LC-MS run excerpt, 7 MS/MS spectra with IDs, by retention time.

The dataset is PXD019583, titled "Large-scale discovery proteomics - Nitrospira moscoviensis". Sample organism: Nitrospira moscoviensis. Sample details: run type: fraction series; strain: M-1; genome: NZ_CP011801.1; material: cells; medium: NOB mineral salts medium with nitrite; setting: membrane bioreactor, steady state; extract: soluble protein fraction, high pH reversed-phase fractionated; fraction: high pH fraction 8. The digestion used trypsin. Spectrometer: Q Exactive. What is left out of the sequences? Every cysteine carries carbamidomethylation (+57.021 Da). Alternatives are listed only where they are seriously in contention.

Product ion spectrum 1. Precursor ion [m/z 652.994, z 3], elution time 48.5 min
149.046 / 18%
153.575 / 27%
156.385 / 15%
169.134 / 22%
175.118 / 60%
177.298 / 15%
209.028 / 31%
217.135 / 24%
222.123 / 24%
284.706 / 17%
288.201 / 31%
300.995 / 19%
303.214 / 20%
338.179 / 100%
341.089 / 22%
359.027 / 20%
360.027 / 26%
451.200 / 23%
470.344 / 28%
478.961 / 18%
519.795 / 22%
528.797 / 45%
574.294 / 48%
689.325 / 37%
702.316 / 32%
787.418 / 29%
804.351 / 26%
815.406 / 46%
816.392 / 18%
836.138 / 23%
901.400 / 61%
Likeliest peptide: VREEMGIKLPDN[Deamidated]GENVR
How sure: highly likely
Peak assignments:
mz,ion
175.118,y1
574.294,y5
689.325,y6
804.351,y7
901.400,y8
451.200,y8(2+)
702.316,b6
815.406,b7
528.797,b9(2+)
519.795,b9-H2O(2+)

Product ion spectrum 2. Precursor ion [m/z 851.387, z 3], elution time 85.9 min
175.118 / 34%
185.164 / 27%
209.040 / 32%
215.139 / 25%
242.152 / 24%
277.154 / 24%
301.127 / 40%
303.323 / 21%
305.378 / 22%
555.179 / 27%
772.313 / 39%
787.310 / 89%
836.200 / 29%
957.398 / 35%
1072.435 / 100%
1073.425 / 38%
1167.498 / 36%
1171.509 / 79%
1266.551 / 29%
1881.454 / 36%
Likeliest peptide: HYPEMEIGDVIVDNCCMQLVK at M+2
How sure: highly likely
Peak assignments:
mz,ion
1167.498,y9
1266.551,y10
301.127,b2
787.310,b6
957.398,b8
1072.435,b9
1171.509,b10

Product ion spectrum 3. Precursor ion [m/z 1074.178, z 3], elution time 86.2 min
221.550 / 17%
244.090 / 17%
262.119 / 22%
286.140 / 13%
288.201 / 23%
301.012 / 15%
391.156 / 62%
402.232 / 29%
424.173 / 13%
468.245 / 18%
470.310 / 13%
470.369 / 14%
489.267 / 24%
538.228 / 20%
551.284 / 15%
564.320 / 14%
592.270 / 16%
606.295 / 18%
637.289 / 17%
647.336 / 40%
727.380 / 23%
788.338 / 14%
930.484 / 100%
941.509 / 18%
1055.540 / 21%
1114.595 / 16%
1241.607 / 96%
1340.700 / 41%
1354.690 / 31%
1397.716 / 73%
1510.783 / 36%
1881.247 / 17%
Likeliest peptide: VGEQVAEGHPIGETGDTGMIGENTLYFELR at M+1
How sure: highly likely
Peak assignments:
mz,ion
288.201,y2
564.320,y4
727.380,y5
941.509,y7
1055.540,y8
1241.607,y10
1354.690,y11
286.140,b3

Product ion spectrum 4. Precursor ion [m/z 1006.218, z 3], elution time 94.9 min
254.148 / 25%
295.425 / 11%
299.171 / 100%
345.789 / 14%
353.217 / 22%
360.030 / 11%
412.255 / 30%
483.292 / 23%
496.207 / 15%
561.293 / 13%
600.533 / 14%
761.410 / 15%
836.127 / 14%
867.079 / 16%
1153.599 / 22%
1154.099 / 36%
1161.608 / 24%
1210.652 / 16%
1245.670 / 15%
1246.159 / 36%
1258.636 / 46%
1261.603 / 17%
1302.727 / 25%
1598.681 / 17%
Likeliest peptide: LGQIIALGFPLRDFSKPGTELTVEVEGK at M+2
How sure: highly likely
Peak assignments:
mz,ion
561.293,y5
761.410,y7
1161.608,y11
1258.636,y12
1153.599,y21(2+)
1245.670,y23(2+)
299.171,b3
412.255,b4
1154.099,y21(2+) iso1

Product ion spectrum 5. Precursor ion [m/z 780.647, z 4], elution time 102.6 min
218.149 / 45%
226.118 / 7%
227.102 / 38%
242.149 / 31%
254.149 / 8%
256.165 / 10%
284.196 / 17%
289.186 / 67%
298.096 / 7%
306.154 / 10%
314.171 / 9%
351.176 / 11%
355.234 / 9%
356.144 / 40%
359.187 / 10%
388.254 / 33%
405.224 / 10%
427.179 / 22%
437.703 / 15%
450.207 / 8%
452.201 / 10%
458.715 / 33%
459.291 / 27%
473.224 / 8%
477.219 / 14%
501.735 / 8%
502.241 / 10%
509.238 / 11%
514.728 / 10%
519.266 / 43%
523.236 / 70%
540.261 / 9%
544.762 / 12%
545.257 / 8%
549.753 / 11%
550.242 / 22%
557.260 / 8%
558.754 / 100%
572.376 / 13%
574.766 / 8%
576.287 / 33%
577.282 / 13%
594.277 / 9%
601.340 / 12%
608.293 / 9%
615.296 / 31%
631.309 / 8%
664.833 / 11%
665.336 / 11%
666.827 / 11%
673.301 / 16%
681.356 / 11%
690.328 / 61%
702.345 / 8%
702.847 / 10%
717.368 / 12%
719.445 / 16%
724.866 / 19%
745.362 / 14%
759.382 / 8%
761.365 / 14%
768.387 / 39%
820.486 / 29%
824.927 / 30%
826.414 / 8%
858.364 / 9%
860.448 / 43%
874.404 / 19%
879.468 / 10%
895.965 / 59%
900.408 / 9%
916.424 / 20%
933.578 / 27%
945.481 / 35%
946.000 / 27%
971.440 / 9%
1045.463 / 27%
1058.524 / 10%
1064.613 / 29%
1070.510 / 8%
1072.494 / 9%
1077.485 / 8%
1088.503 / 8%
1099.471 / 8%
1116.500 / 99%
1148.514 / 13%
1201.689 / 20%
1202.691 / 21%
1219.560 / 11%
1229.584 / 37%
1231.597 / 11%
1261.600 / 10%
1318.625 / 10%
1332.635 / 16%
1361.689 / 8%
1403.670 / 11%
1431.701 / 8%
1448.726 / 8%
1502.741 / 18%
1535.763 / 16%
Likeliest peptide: GNPAHVNPEEALVAALSSCHMLTFLAVAAK at M+1
How sure: almost certain
Peak assignments:
mz,ion
218.149,y2
289.186,y3
388.254,y4
459.291,y5
572.376,y6
719.445,y7
820.486,y8
933.578,y9
1064.613,y10
601.340,y11(2+)
1361.689,y12
681.356,y12(2+)
1448.726,y13
724.866,y13(2+)
1535.763,y14
768.387,y14(2+)
824.927,y15(2+)
860.448,y16(2+)
895.965,y17(2+)
477.219,b5
576.287,b6
690.328,b7
916.424,b9
458.715,b9(2+)
1045.463,b10
523.236,b10(2+)
1116.500,b11
558.754,b11(2+)
1229.584,b12
615.296,b12(2+)
664.833,b13(2+)
1431.701,y13-NH3
759.382,y14-H2O(2+)
673.301,b7-NH3
450.207,b9-NH3(2+)
514.728,b10-NH3(2+)
1099.471,b11-NH3
549.753,b11-H2O(2+)
550.242,b11-NH3(2+)
1088.503,a11
227.102,int. PE
242.149,int. VAA
256.165,int. AAL
284.196,int. ALV
298.096,int. CH
306.154,int. PAH
314.171,int. EAL
351.176,int. HVN
355.234,int. ALVA
356.144,int. PEE
405.224,int. PAHV
427.179,int. PEEA
519.266,int. PAHVN
540.261,int. PEEAL
665.336,b13(2+) iso1

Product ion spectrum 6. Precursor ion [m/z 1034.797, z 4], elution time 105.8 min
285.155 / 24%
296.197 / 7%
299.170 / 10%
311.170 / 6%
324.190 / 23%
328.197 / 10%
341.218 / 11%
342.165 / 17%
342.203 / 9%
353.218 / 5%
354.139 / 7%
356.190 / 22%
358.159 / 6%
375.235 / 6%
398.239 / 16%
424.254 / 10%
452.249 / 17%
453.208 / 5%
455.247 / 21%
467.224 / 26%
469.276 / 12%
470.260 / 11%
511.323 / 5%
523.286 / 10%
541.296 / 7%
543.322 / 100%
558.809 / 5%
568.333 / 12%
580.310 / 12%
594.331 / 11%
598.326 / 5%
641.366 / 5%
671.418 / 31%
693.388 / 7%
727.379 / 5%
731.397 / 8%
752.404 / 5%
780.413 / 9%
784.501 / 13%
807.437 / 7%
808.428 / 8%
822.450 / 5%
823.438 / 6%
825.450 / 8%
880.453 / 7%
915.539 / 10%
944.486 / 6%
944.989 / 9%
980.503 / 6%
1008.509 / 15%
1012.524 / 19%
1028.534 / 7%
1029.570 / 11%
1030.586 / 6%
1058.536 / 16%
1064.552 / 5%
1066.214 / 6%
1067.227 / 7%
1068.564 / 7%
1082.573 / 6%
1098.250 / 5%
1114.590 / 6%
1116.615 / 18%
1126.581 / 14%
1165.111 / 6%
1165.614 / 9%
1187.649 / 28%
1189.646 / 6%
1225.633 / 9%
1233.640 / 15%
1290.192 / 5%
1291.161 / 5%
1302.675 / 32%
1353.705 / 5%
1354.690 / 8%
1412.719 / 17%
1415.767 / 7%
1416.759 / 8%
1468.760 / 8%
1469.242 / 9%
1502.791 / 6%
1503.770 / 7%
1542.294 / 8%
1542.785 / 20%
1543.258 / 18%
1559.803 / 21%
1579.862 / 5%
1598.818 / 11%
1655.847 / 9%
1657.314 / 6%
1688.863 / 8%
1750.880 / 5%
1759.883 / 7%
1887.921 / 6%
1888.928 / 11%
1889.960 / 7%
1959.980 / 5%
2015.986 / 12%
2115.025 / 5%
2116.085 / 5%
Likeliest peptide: EIVQAGNIIIFIDELHTLVGAGAAEGSIDASNMLKPALSR at M+2
How sure: almost certain
Peak assignments:
mz,ion
375.235,y3
543.322,y5
671.418,y6
784.501,y7
915.539,y8
1029.570,y9
1116.615,y10
558.809,y10(2+)
1187.649,y11
594.331,y11(2+)
1302.675,y12
1415.767,y13
1502.791,y14
1559.803,y15
780.413,y15(2+)
1688.863,y16
1759.883,y17
880.453,y17(2+)
944.486,y19(2+)
2015.986,y21
1008.509,y21(2+)
1114.590,y23(2+)
1165.111,y24(2+)
1233.640,y25(2+)
1290.192,y26(2+)
1354.690,y27(2+)
1468.760,y29(2+)
1542.294,y30(2+)
1028.534,y30(3+)
1598.818,y31(2+)
1066.214,y31(3+)
342.203,b3
470.260,b4
541.296,b5
598.326,b6
825.450,b8
1416.759,b28(2+)
1542.785,y15-NH3
324.190,b3-H2O
452.249,b4-H2O
523.286,b5-H2O
580.310,b6-H2O
807.437,b8-H2O
808.428,b8-NH3
285.155,int. GNI
299.170,int. VQA
341.218,int. IVQ
356.190,int. VQAG
358.159,int. IDE
398.239,int. GNII
944.989,y19(2+) iso1
1165.614,y24(2+) iso1

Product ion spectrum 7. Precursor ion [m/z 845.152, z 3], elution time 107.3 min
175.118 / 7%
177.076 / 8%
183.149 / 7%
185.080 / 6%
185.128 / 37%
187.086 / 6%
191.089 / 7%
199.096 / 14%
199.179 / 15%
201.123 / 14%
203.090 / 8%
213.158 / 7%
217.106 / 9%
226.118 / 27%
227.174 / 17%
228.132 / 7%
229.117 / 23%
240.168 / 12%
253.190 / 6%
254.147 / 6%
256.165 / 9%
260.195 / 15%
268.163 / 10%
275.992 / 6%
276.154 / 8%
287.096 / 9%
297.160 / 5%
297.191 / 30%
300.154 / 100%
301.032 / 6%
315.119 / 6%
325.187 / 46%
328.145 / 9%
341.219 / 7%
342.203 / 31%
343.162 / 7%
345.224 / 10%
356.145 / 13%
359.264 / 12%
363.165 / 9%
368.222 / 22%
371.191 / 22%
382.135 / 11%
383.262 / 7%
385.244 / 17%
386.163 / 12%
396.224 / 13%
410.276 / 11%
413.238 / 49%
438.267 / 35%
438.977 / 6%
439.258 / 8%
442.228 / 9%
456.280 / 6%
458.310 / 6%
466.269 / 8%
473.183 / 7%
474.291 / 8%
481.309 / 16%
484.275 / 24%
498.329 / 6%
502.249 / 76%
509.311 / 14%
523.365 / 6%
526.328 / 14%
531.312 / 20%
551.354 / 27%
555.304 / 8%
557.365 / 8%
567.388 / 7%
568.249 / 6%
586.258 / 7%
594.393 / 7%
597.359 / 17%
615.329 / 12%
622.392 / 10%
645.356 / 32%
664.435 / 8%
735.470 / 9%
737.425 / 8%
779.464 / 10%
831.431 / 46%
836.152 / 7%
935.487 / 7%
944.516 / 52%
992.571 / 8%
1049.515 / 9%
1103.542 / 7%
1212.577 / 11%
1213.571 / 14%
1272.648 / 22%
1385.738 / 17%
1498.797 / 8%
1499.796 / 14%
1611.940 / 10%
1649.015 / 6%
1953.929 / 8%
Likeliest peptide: ALDLLAPAGVILIDNVLWNGDVLK at M+1
How sure: almost certain
Peak assignments:
mz,ion
260.195,y2
359.264,y3
474.291,y4
531.312,y5
645.356,y6
831.431,y7
944.516,y8
1272.648,y11
1385.738,y12
185.128,b2
300.154,b3
413.238,b4
597.359,b6
456.280,y4-H2O
385.244,a4
226.118,int. PAG
228.132,int. AGV
287.096,int. NGD
325.187,int. PAGV
341.219,int. AGVI
342.203,int. LDL
343.162,int. IDN
383.262,int. GVIL
386.163,int. NGDV
438.267,int. PAGVI
442.228,int. IDNV
551.354,int. PAGVIL